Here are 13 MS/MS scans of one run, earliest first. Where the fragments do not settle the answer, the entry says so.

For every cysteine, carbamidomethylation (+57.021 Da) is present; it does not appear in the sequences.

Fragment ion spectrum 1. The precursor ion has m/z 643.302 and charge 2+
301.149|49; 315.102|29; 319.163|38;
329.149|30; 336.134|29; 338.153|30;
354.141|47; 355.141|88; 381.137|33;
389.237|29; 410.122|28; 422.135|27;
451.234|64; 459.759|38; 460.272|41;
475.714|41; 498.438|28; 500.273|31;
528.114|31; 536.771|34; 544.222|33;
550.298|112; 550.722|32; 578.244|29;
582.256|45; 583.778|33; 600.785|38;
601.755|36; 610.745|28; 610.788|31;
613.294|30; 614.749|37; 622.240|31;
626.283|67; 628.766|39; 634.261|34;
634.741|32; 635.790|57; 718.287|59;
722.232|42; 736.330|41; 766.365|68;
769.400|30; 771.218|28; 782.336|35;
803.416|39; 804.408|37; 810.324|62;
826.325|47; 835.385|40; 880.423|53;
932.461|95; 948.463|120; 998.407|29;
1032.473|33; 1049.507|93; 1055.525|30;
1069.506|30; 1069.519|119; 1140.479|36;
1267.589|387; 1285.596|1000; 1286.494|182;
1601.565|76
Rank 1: SEHEVEDAELK
Probability correct: 0.90
Peak identities: b(3)-H2O 336.13; b(3) 354.14; y(3) 389.24; y(4) 460.27; b(5) 582.26; y(7) 803.42; b(7) 826.33; y(8) 932.46; y(9) 1069.52; prec 1285.60

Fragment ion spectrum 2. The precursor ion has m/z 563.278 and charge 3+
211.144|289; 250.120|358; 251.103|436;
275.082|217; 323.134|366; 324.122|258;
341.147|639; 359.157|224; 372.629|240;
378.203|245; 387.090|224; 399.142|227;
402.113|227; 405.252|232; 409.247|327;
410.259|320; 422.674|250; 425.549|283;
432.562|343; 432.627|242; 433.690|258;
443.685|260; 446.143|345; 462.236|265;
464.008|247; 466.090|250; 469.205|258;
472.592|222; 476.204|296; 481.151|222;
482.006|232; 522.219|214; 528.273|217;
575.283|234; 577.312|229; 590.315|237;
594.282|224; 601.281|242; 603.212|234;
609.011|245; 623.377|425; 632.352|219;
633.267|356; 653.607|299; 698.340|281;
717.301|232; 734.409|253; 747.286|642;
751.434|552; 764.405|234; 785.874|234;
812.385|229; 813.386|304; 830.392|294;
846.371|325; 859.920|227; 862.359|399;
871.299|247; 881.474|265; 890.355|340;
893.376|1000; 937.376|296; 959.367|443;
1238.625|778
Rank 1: TANYDDKEQTLYVK
Probability correct: 0.90
Peak identities: y(3) 409.25; b(8)^2 469.21; y(5) 623.38; y(6)-NH3 734.41; y(6) 751.43; b(8) 937.38; y(10) 1238.63

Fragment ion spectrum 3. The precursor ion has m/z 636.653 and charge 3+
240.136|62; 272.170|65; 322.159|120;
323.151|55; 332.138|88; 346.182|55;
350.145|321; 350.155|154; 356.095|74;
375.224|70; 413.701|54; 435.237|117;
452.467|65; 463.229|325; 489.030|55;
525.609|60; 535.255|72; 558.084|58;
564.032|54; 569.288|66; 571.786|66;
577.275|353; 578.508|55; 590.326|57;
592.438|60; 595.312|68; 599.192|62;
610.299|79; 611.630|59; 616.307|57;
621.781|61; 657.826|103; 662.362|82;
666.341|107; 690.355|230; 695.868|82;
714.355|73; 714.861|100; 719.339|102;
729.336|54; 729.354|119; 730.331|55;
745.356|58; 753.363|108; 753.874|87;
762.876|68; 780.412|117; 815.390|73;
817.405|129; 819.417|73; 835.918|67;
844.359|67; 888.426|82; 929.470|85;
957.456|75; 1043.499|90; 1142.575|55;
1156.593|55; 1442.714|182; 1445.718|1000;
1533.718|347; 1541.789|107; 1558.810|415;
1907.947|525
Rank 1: (pyro)-QTHINLQSQRPSCVEK
Probability correct: 0.90
Peak identities: b(3)-H2O 332.14; b(3) 350.15; y(3) 375.22; a(4) 435.24; b(4) 463.23; y(4) 535.26; b(5) 577.28; b(10)^2 595.31; y(11)-NH3^2 657.83; a(6) 662.36; y(11)^2 666.34; b(6) 690.36; y(12)-H2O^2 714.36; y(12)-H2O^2+i 714.86; y(6) 719.34; b(8)-NH3 888.43; y(12) 1445.72; b(13) 1533.72; y(13)-NH3 1541.79; y(13) 1558.81; prec 1907.95

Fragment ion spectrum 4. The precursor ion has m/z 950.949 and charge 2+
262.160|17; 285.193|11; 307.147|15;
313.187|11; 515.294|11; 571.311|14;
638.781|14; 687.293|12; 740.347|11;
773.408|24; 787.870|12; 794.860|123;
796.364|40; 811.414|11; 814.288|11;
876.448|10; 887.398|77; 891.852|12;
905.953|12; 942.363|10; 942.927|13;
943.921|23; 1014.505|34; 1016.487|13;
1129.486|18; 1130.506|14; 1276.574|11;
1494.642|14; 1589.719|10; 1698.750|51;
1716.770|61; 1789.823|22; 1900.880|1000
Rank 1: LAQPSQFGGQPCNFHGR
Probability correct: 0.90
Peak identities: a(3) 285.19; b(3) 313.19; y(11)^2 638.78; y(14)^2 794.86; b(8)-H2O 811.41; y(7) 887.40; b(10) 1014.51; y(10) 1129.49; y(11) 1276.57; y(15)-H2O 1698.75; y(15) 1716.77; prec 1900.88

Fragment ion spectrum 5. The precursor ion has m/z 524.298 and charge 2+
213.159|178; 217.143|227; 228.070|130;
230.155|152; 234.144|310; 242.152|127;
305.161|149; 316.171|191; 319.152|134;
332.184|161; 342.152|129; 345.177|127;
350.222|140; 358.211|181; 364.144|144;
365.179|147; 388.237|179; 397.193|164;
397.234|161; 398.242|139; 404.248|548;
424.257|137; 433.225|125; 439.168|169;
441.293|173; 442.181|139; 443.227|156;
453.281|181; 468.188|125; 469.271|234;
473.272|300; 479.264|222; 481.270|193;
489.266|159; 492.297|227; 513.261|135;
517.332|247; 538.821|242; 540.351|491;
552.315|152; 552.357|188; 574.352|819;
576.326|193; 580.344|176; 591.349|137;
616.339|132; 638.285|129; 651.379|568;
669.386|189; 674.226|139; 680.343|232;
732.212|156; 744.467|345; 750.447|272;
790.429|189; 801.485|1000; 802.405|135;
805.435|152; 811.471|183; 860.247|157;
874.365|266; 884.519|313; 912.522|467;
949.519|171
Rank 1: VM(ox)GGLGLAVSK
Probability correct: 0.99
Peak identities: y(2) 234.14; y(4) 404.25; prec-CH4SO^2 492.30; y(5) 517.33; y(6) 574.35; b(7)-CH4SO 580.34; b(8)-CH4SO 651.38; y(8) 744.47; b(9)-CH4SO 750.45; y(9) 801.49; y(10)-CH4SO 884.52

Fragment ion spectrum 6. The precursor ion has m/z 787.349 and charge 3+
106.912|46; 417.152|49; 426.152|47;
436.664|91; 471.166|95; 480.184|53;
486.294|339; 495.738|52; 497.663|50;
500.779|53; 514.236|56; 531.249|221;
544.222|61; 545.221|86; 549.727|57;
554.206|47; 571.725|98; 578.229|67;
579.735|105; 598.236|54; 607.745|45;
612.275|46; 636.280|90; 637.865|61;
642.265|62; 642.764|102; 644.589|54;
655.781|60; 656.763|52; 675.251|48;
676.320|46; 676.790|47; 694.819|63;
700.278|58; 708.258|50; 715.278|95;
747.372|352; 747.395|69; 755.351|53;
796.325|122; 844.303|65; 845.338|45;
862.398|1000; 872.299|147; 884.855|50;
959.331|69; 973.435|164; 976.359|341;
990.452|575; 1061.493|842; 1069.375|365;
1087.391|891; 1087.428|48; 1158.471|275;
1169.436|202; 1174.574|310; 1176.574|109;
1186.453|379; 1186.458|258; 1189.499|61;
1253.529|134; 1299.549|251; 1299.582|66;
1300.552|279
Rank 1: NEM(ox)PHSCSQVLAQDCTPELK
Probability correct: 0.90
Peak identities: b(8)-H2O^2 471.17; y(4) 486.29; y(8)^2 495.74; y(9)^2 531.25; b(12)-H2O^2 676.79; y(6) 747.37; a(7) 844.30; y(7) 862.40; b(7) 872.30; b(8) 959.33; y(8)-NH3 973.44; y(8) 990.45; y(9) 1061.49; b(9)-H2O 1069.38; b(9) 1087.39; a(10) 1158.47; b(10)-NH3 1169.44; y(10) 1174.57; b(10) 1186.46; b(11) 1299.55; b(11)+i 1300.55

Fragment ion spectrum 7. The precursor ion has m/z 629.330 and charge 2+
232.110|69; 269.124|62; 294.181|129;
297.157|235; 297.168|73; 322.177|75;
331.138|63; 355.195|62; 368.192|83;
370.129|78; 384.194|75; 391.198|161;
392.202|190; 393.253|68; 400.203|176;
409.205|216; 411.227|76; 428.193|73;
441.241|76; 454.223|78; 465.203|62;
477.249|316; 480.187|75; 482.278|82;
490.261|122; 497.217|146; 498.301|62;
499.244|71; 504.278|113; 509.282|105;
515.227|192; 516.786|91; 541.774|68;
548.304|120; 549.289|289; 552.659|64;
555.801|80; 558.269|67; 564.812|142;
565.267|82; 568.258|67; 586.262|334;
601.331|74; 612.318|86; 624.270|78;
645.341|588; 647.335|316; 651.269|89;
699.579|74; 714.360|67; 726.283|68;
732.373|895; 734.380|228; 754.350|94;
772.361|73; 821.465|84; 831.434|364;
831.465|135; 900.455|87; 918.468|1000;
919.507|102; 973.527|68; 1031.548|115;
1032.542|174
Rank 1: EPISVSPAQMAK
Probability correct: 0.99
Peak identities: internal PAQ 297.16; b(3)-H2O 322.18; internal VSPA 355.20; b(4)-H2O 409.21; internal PAQM 428.19; y(4) 477.25; y(11)-H2O^2 555.80; y(11)^2 564.81; y(6) 645.34; y(7)-H2O 714.36; y(7) 732.37; y(8) 831.43; y(9)-H2O 900.46; y(9) 918.47; y(10) 1031.55

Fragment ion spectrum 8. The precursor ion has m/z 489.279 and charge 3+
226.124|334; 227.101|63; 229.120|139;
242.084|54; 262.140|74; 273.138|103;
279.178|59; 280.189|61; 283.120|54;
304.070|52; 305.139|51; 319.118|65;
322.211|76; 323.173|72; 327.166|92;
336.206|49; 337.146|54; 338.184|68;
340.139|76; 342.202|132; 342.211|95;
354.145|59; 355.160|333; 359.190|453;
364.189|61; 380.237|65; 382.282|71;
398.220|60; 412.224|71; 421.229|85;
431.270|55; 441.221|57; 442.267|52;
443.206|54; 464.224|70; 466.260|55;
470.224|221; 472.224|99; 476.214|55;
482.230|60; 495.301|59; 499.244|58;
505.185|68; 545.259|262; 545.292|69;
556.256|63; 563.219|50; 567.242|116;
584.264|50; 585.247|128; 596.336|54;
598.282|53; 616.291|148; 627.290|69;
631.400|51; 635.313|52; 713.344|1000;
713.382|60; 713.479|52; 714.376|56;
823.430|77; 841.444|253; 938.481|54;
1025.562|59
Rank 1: VELVAIKPAGEPDK
Probability correct: 0.99
Peak identities: internal EP 227.10; b(2) 229.12; y(2) 262.14; b(3) 342.20; internal PAGE 355.16; y(3) 359.19; y(8)-H2O^2 412.22; y(8)^2 421.23; y(4)-H2O 470.22; y(5) 545.26; internal PAGEPD 567.24; y(6)-H2O 598.28; y(6) 616.29; y(7) 713.34; y(8)-H2O 823.43; y(8) 841.44; y(10) 1025.56

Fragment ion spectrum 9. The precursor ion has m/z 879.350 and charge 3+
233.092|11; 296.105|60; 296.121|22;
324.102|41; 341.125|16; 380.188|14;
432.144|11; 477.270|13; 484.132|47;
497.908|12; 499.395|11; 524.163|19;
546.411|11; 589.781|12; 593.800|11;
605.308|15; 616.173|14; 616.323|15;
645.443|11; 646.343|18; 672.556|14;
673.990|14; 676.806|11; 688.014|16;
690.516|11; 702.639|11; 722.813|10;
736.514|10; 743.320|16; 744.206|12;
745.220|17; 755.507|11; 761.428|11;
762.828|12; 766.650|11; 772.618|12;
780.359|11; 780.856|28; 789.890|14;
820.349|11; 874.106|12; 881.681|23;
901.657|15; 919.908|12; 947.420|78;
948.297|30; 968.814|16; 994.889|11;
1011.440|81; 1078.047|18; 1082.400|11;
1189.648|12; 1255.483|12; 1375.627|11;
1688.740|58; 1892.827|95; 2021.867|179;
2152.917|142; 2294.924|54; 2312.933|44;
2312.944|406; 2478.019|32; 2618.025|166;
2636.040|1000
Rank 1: CYCMEGFEGQHCETEIEESLK
Probability correct: 0.90
Peak identities: a(2) 296.11; b(2) 324.10; b(3) 484.13; y(5) 605.31; y(12)-NH3^2 743.32; b(5) 744.21; y(13)^2 780.36; b(7) 948.30; y(17)^2 1011.44; y(14) 1688.74; y(16) 1892.83; y(17) 2021.87; y(18) 2152.92; y(19)-H2O 2294.92; y(19) 2312.94; prec 2636.04

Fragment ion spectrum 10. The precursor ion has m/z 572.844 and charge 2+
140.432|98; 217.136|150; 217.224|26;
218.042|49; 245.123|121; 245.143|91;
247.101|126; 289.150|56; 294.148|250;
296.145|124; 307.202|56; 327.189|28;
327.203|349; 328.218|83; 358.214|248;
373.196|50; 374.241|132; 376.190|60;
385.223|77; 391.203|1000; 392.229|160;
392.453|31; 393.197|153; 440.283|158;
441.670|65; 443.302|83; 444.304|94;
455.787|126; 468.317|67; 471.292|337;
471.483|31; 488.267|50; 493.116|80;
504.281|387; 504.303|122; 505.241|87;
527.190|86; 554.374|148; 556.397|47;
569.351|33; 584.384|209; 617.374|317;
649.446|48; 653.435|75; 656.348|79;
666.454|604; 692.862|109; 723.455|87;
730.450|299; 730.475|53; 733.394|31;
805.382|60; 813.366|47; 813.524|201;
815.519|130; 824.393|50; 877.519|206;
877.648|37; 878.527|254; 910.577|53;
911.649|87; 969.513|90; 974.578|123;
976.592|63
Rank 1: AVPFIIIPM(ox)K
Probability correct: 0.99
Peak identities: y(2) 294.15; y(3)-CH4SO 327.20; internal PFI 358.21; internal FII 374.24; y(3) 391.20; y(4)-CH4SO 440.28; y(4) 504.28; internal PFIII 584.38; y(5) 617.37; y(6)-CH4SO 666.45; y(6) 730.45; y(7)-CH4SO 813.52; y(7) 877.52; y(8)-CH4SO 910.58; y(8) 974.58

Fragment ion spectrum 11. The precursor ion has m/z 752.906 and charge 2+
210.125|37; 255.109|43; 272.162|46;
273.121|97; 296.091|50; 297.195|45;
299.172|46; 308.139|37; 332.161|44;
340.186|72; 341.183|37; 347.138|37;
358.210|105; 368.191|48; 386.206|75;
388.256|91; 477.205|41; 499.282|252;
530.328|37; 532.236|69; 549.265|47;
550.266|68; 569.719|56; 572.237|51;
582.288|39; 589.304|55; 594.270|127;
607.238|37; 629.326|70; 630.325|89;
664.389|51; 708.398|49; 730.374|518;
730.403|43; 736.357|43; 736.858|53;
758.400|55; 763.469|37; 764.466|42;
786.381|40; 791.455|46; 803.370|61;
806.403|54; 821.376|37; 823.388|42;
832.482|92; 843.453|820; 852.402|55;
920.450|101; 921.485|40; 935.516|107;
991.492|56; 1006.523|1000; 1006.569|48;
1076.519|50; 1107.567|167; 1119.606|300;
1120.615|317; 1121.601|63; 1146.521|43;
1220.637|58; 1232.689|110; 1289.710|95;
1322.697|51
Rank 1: NTGILYITEPLDR
Probability correct: 0.99
Peak identities: b(3)-H2O 255.11; internal TGI 272.16; b(3) 273.12; internal EPL 340.19; a(4) 358.21; b(4)-H2O 368.19; b(4) 386.21; y(5) 629.33; y(6) 730.37; y(7) 843.45; y(8) 1006.52; y(9) 1119.61; y(9)+i 1120.62; y(10) 1232.69; y(11) 1289.71

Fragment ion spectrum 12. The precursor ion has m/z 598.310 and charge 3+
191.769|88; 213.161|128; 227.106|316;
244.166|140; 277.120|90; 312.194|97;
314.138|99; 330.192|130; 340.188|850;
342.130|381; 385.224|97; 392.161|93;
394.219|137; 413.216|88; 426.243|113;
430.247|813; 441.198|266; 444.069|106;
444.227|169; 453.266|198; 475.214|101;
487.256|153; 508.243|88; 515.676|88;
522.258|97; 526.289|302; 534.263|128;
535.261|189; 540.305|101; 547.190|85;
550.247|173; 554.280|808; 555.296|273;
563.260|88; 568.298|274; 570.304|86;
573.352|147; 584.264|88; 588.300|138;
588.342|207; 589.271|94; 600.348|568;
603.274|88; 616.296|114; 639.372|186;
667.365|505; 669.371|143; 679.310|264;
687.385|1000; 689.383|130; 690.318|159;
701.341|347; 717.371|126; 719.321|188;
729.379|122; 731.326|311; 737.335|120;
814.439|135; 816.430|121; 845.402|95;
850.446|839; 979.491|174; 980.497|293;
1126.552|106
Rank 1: LVDPEIFEYSGIWPK
Probability correct: 0.99
Peak identities: b(2) 213.16; y(2) 244.17; internal PEI 340.19; internal DPE 342.13; y(3)-NH3 413.22; y(3) 430.25; internal VDPE 441.20; internal SGIW 444.23; internal PEIF 487.26; a(5) 526.29; b(5) 554.28; y(5) 600.35; internal PEIFE 616.30; a(6) 639.37; b(6) 667.37; y(6)-H2O 669.37; y(6) 687.39; b(7) 814.44; y(7) 850.45; y(8) 979.49; y(9) 1126.55

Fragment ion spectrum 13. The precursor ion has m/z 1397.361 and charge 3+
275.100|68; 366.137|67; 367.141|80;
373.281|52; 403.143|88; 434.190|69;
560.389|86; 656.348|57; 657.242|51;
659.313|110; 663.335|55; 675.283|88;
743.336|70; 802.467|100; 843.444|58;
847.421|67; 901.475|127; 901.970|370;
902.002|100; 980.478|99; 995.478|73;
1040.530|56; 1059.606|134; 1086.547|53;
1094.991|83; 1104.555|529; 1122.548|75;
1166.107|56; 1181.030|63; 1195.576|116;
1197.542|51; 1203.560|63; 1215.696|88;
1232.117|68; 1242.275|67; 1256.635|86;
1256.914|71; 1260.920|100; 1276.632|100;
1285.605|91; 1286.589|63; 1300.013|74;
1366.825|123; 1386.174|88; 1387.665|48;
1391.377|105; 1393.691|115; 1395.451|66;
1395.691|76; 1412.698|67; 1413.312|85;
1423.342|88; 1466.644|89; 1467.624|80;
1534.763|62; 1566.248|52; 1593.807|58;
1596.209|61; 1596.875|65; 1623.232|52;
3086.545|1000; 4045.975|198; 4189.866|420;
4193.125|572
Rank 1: VSLEFSPSSAVPGEETIMQVTAQPESLCGVSAVDQSVLIK
Probability correct: 0.60
Peak identities: y(3) 373.28; b(6) 663.34; y(7) 802.47; b(8) 847.42; y(17)^2 901.48; y(10) 1059.61; b(11)-H2O 1086.55; b(11) 1104.56; y(12) 1215.70; b(14) 1387.67; prec-H2O^3 1391.38; y(26)-NH3^2 1393.69; y(29)-H2O^2 1534.76; y(29) 3086.55

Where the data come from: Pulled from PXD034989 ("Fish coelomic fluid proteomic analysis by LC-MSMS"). Protease: trypsin. Spectra from timsTOF Pro.